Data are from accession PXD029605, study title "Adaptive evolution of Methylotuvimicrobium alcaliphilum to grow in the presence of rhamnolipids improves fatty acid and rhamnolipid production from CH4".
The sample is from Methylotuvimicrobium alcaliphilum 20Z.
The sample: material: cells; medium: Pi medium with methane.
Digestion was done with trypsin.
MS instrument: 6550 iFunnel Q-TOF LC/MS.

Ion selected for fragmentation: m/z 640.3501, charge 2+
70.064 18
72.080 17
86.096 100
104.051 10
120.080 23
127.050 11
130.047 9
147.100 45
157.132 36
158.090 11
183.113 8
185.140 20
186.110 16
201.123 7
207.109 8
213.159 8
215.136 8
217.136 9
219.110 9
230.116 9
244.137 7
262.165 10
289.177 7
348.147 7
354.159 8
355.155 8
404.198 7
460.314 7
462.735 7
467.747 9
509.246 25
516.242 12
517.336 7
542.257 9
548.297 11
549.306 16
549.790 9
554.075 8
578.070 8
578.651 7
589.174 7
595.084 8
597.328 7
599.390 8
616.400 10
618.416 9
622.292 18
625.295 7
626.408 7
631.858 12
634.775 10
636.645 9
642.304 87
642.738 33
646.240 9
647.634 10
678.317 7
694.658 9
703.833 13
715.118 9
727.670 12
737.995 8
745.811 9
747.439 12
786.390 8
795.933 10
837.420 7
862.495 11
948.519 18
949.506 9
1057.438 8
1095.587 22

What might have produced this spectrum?
ALFSNMVGSLIK (90%)

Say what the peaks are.
y4 460.314, y5 517.336, y6 616.400, y7 747.439, y9 948.519, y10 1095.587, y10++ 548.297, b5-NH3 516.242, a2 157.132, immonium V 72.080, immonium L/I 86.096, immonium M 104.051, immonium F 120.080

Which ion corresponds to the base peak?
That peak, m/z 86.096, is immonium L/I: the immonium ion of leucine or isoleucine.

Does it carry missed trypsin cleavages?
Count: 0.